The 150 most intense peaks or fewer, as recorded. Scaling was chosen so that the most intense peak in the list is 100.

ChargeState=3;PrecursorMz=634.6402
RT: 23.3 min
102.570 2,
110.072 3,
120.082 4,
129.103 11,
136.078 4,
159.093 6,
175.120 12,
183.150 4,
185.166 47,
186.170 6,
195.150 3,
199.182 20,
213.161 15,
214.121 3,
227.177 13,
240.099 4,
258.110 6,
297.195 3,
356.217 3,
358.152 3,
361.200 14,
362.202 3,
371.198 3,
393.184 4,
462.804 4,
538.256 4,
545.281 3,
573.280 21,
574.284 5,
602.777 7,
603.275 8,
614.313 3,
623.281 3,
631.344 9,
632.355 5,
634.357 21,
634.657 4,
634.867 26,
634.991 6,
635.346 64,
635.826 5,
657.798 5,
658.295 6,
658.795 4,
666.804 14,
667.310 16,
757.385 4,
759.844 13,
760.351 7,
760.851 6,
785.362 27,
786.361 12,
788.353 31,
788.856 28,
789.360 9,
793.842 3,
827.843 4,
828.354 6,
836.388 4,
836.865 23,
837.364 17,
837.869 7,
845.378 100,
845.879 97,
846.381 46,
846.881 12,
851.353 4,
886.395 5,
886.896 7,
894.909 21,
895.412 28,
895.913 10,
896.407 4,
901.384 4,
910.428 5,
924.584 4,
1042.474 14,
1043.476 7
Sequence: IVNGWQEEEADNWRR
Assignment confidence: almost certain
Close rivals: none
Mods: none; Formula: C82H120N26O27; Theoretical neutral mass: 1900.8816 Da; Matched intensity: 65%; Backbone bonds with an ion: 9 of 14; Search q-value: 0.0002; Source protein: Alpha-1,4 glucan phosphorylase (C3Y92_00230, A0A4V0YQB8); Observed mass: 1900.899 Da; Residues the ladder does not order: E8-D11, N12-R14
Fragment annotation:
y_1 +R 175.12
y_4 +NWR 631.34
y_8++ 538.26
y_9++ +E 602.78
y_10++ +Q 666.80
y_11++ +W 759.84
y_12++ +G 788.35
y_13++ +N 845.38
y_14++ +V 894.91
b_2 +IV 213.16
y_4-NH3 614.31
y_10-H2O++ 657.80
y_10-NH3++ 658.30
y_13-NH3++ 836.87
y_14-NH3++ 886.40
b_2-H2O 195.15
a_2 185.17
int(VN) 214.12
int(QE-H2O) 240.10
int(QE) 258.11
int(NGW) 358.15
imm. W 159.09
a_2 isotope 186.17
y_9++ isotope 603.28
y_10-NH3++ isotope 658.80
y_10++ isotope 667.31
y_11++ isotope 760.35
y_11++ 2nd isotope 760.85
y_12++ isotope 788.86
y_12++ 2nd isotope 789.36
y_13-NH3++ isotope 837.36
y_13-NH3++ 2nd isotope 837.87
y_13++ isotope 845.88
y_13++ 2nd isotope 846.38
y_13++ 3rd isotope 846.88
y_14-NH3++ isotope 886.90
y_14++ isotope 895.41
y_14++ 2nd isotope 895.91
y_14++ 3rd isotope 896.41

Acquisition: Recorded for this sample: material: cells; genotype: wild type; treatment: electron donor: ethanol; dose: 20 mM; medium: sulfate basal medium with cobalt and vitamin B12; time: mid-exponential phase. Protein digestion was performed with trypsin. Instrument used: Orbitrap Exploris 480. Fragmentation used: HCD.